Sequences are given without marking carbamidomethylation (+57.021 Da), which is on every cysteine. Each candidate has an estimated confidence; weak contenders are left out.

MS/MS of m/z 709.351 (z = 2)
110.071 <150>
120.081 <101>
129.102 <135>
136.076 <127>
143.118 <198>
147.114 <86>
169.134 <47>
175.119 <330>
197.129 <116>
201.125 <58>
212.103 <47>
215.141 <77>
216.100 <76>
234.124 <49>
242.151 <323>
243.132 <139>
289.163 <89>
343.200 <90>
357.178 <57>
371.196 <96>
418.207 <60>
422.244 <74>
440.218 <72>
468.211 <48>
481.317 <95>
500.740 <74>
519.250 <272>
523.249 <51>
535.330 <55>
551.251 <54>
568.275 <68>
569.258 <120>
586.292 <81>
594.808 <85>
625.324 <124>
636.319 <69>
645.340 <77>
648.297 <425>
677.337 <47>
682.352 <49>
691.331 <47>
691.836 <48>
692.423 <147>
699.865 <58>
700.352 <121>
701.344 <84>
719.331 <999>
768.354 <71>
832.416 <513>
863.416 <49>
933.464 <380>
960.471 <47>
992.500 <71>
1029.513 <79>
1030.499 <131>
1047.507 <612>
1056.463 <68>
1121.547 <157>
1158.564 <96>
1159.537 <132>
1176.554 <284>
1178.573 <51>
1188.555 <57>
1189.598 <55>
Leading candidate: GALENTLAETENR (confident)
Modified residues: none | Molecular formula: C57H96N18O24 | Calculated mass: 1416.6845 Da | Cleavages seen: 10 of 12 | Measured neutral mass: 1416.687 Da | Order taken from the database: G1-L3
Explained peaks:
175.119  y1
289.163  y2
418.207  y3
519.250  y4
648.297  y5
719.331  y6
832.416  y7
933.464  y8
1047.507  y9
1176.554  y10
242.151  b3
371.196  b4
586.292  b6
1029.513  y9-H2O
1159.537  y10-NH3
636.319  y11-H2O^2
468.211  b5-NH3
568.275  b6-H2O
569.258  b6-NH3
682.352  b7-NH3
343.200  a4
700.352  prec-H2O^2
197.129  internal TL-H2O
215.141  internal TL
216.100  internal NT
243.132  internal LE
357.178  internal LEN

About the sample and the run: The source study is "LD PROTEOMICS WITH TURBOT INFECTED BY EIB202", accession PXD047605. Species of origin: Scophthalmus maximus. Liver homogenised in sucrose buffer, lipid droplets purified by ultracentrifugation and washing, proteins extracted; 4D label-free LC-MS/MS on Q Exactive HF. The sample: material: liver lipid droplets; time: 48 hours post-injection; treatment: PBS injection (control). Enzyme: trypsin. Instrument = Q Exactive HF; fragmentation = HCD.